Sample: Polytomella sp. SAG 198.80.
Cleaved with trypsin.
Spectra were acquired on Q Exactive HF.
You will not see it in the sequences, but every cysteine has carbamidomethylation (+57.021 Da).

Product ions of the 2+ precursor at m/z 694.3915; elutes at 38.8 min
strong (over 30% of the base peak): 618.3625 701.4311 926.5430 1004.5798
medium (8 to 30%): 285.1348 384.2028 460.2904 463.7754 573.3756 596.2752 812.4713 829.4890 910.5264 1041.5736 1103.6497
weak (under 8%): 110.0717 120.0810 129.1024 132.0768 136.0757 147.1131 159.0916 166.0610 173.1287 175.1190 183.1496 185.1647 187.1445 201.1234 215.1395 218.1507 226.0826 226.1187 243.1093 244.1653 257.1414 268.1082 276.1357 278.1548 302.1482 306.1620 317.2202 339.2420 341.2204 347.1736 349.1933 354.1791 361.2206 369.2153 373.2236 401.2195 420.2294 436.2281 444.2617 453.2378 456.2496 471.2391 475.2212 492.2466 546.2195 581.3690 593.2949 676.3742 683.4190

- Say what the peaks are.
  y1 +K 147.11, y2 +A 218.15, y3 +V 317.22, y6 +PGF 618.36, y10 1004.58, y11 +V 1103.65, b2 +FH 285.13, b3 +V 384.20, b4 +S 471.24, y1-18 129.10, y2-17 201.12, a2 257.14, int(PGF) 302.15, int(VPGF) 401.22, Imm-H 110.07, Imm-F 120.08

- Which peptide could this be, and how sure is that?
  FHVSISVPGFVAK
Estimated confidence: very strong
Other candidates: none found

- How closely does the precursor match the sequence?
  The m/z should be 694.3903 in theory, so the error is +1.8 ppm.

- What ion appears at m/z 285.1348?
  m/z 285.1348 is identified as b2, representing the first 2 residues (FH), charge 1+.

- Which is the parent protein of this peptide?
  Lysine--tRNA ligase (PPAR00522_LOCUS17326, A0A7S0YMZ5, Polytomella parva), residues 157 to 169.

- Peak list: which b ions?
  b2, b3 and b4.